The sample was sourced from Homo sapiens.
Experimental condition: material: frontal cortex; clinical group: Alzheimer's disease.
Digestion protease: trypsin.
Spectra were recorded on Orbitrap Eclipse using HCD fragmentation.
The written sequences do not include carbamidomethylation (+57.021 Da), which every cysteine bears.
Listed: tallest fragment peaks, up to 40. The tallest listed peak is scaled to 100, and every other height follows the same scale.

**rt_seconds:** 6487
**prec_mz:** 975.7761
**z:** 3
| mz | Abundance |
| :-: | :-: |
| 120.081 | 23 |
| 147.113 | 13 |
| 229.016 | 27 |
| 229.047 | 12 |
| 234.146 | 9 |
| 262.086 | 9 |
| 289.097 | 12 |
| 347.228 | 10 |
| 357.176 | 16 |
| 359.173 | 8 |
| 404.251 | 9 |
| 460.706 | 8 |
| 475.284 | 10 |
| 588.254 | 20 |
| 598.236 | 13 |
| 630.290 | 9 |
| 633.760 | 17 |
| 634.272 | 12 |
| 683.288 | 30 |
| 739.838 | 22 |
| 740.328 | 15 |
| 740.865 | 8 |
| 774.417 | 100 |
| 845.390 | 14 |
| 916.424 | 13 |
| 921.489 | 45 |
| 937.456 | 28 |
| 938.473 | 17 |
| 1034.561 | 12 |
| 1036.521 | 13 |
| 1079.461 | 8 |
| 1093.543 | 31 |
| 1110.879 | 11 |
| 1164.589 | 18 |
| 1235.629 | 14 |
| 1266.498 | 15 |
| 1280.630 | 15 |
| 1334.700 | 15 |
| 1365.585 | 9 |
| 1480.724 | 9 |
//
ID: VEQLCSGAAYCQFMDMLFPGCISLK
Match confidence: 0.90
Chemical formula: C127H197N31O38S5; Precursor mass error: +0.9 ppm; Cleavages seen: 11 of 24; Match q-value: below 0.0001; Measured neutral mass: 2924.306 Da; Residues whose order the peaks leave open: V1-Q3, L4-C5, S6-A8, C11-M14, D15-M16, P19-I22, S23-L24
What each peak is: 120.081 F immonium, 147.113 y1+, 289.097 internal CQ, 347.228 y3+, 357.176 b3+, 630.290 b5+, 774.417 y7+, 845.390 b8+, 916.424 b9+, 921.489 y8+, 1034.561 y9+, 1079.461 b10+, 1280.630 y11+